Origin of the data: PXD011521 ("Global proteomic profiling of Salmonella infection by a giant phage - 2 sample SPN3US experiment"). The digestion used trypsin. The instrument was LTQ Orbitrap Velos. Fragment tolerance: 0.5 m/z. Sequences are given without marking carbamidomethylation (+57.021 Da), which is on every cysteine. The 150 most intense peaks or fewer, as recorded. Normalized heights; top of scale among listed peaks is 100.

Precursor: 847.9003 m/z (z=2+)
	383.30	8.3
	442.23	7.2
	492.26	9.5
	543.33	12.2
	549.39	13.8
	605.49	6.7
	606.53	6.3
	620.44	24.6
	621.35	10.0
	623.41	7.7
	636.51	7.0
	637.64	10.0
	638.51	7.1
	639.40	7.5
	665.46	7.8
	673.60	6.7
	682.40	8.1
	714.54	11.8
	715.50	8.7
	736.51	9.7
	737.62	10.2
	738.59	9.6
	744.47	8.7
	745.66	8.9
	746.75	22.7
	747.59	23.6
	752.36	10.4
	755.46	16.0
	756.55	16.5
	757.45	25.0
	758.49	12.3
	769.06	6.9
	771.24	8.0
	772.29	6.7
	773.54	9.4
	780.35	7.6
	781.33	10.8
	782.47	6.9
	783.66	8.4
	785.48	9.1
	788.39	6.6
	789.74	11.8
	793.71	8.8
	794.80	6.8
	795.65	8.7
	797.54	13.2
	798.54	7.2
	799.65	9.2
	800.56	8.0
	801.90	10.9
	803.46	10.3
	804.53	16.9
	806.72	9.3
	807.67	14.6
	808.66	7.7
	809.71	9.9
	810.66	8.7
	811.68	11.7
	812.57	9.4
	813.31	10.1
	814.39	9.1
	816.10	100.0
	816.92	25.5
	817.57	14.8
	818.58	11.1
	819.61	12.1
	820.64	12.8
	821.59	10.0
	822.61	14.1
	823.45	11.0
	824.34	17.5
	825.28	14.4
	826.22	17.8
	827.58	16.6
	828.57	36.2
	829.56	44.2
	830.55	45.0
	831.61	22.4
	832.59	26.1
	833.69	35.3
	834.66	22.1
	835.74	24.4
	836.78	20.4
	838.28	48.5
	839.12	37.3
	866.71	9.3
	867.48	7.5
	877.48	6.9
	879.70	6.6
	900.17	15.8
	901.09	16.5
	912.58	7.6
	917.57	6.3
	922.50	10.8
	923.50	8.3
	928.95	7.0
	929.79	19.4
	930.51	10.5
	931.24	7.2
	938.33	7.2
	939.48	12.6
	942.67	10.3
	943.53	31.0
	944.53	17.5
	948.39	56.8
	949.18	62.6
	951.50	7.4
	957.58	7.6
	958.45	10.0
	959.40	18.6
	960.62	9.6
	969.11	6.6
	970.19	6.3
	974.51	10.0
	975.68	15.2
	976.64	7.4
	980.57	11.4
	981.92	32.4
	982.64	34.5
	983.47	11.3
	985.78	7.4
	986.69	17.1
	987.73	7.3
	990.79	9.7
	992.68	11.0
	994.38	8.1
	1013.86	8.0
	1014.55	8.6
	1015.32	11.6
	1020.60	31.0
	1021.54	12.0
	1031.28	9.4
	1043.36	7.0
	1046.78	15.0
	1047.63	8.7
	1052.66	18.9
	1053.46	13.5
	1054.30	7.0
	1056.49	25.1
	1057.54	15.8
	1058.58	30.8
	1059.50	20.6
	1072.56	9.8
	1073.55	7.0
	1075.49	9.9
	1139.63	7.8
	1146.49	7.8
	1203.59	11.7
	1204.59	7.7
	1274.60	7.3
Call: SDFAAM(ox)LDAHANFLR (confidence 0.90)
Mods: oxidation on M6
Formula: C74H111N21O23S
Theoretical neutral mass: 1693.7882 Da
Matched intensity: 11%
Backbone bonds with an ion: 8 of 14
Precursor neutral mass: 1693.786 Da
Stretches of unproven order: S1-A4, N12-R15
What each peak is: b5 = 492.26 | y4 = 549.39 | y5 = 620.44 | b6 = 639.40 | b7 = 752.36 | y6 = 757.45 | y6 isotope = 758.49 | y7 = 828.57 | b9 = 938.33 | y8 = 943.53 | y8 isotope = 944.53 | b10 = 1075.49 | b11 = 1146.49 | y10 = 1203.59 | y10 isotope = 1204.59 | y11 = 1274.60